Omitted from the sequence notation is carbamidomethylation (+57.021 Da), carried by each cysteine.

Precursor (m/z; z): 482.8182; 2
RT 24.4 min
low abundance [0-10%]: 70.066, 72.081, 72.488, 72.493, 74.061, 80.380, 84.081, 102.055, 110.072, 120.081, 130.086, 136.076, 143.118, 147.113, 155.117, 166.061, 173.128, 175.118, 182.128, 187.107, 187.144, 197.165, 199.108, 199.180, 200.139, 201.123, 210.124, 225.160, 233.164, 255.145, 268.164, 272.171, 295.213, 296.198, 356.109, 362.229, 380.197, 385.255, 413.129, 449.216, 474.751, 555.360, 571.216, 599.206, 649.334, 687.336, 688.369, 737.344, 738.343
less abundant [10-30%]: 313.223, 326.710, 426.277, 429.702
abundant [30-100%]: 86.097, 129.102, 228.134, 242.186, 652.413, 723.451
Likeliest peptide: IKAPGIIPR
Posterior probability: 0.99
Other candidates: none
Mods: none
Theoretical neutral mass: 963.6229 Da
Precursor error: -1.1 ppm
Intensity explained: 55%
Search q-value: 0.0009
Protein match: ATP synthase subunit alpha (PSYICH_LOCUS15136, A0A9P0DC57)
Position in protein: 172-180
Taxon: Psylliodes chrysocephalus
Precursor neutral mass: 963.622 Da
Order not fixed by the main ion series: G5-I6
Assignments: 175.118 = y1; 272.171 = y2; 385.255 = y3; 555.360 = y5; 652.413 = y6; 326.710 = y6(2+); 723.451 = y7; 362.229 = y7(2+); 426.277 = y8(2+); 242.186 = b2; 313.223 = b3; 255.145 = y2-17; 225.160 = b2-17; 295.213 = b3-18; 296.198 = b3-17; 200.139 = int. KA; 268.164 = int. PGI; 70.066 = Imm-P; 84.081 = Imm-K-17; 86.097 = Imm-L/I

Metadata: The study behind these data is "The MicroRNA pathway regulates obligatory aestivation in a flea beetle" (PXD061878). The sample material stems from Psylliodes chrysocephalus. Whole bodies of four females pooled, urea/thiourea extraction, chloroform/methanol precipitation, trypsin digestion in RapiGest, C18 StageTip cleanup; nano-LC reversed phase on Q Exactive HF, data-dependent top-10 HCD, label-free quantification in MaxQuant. Sample details: material: whole body, adult females (pool of 4). Protease: trypsin. The spectra were recorded with HCD fragmentation.